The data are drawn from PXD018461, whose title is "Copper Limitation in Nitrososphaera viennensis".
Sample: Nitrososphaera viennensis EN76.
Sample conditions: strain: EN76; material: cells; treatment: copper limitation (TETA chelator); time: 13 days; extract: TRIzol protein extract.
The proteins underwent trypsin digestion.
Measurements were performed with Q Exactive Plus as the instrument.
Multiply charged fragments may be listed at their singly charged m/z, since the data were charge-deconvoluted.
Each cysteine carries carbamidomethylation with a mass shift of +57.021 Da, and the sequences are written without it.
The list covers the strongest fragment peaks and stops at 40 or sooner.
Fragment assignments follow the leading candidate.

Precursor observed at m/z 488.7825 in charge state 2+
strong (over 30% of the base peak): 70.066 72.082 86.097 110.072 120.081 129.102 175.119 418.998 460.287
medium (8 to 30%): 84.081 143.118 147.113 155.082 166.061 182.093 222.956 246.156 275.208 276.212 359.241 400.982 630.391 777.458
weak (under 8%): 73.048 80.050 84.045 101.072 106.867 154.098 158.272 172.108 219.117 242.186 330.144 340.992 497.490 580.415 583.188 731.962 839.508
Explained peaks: 84.05 = imm(Q-NH3), 86.10 = imm(L/I), 101.07 = a1, 120.08 = imm(F), 172.11 = a2, 175.12 = y1, 182.09 = b2-H2O, 246.16 = y2, 330.14 = b3-NH3, 359.24 = y3, 460.29 = y4, 630.39 = y6, 777.46 = y7
ID: QAFGITLAR
Est. probability: 99%
PTMs: none; Molecular formula: C44H73N13O12; Calculated mass: 975.5502 Da; Mass error: +0.3 ppm; Matched intensity: 45%; Cleavages seen: 6 of 8; Species: Nitrososphaera viennensis; Observed mass: 975.550 Da